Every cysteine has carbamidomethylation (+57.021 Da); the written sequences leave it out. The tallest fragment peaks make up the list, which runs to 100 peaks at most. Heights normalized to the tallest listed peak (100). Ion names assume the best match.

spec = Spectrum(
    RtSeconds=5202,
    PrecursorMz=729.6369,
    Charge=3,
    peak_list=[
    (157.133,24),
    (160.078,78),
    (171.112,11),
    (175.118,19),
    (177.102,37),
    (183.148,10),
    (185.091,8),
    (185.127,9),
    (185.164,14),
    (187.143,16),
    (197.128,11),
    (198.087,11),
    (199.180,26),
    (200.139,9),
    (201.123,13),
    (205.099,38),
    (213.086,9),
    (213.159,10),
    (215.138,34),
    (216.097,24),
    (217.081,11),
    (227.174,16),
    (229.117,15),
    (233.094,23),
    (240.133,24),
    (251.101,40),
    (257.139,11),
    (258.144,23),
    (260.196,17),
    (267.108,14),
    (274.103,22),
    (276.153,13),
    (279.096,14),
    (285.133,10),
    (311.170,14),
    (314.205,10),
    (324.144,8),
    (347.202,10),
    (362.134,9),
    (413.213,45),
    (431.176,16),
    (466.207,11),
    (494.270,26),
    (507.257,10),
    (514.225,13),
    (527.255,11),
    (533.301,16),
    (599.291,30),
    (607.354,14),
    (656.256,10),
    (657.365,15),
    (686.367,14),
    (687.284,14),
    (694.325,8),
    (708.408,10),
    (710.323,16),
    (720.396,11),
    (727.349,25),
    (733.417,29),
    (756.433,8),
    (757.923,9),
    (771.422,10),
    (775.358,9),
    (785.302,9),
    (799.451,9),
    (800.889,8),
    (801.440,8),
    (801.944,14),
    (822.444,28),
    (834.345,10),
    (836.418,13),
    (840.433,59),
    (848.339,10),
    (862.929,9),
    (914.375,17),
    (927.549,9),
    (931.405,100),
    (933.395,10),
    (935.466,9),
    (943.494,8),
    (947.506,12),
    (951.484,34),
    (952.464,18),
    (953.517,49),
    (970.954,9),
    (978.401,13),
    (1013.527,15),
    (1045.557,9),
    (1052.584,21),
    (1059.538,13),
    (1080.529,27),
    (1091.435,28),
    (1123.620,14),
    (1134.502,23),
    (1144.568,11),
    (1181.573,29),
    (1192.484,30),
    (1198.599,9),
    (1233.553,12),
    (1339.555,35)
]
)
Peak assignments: 276.153 = y2 | 413.213 = y3 | 527.255 = y4 | 687.284 = y5 | 834.345 = y6 | 931.405 = y7 | 466.207 = y7 2+ | 1091.435 = y8 | 1192.484 = y9 | 1339.555 = y10 | 233.094 = b2 | 848.339 = b8 | 258.144 = y2-H2O | 914.375 = y7-NH3 | 205.099 = a2 | 274.103 = internal TGD | 431.176 = internal DLDS | 656.256 = internal PFCNH | 785.302 = internal PFCNHE
Best match: MTGDLDSQFTCPFCNHEK (almost certain)
Precursor mass error: +1.0 ppm
Protein match: Transcription elongation factor 1 homolog (ELOF1, A0A671U0B9)
Protein positions: 16-33
Neutral mass: 2185.889 Da
Order not fixed by the main ion series: M1-T2, G3-Q8, E17-K18

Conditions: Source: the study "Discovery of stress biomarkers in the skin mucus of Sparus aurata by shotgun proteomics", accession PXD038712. The sample is from Sparus aurata. Sample conditions: material: skin mucus; treatment: hypoxia. Protein digestion was performed with trypsin. Acquired on Q Exactive.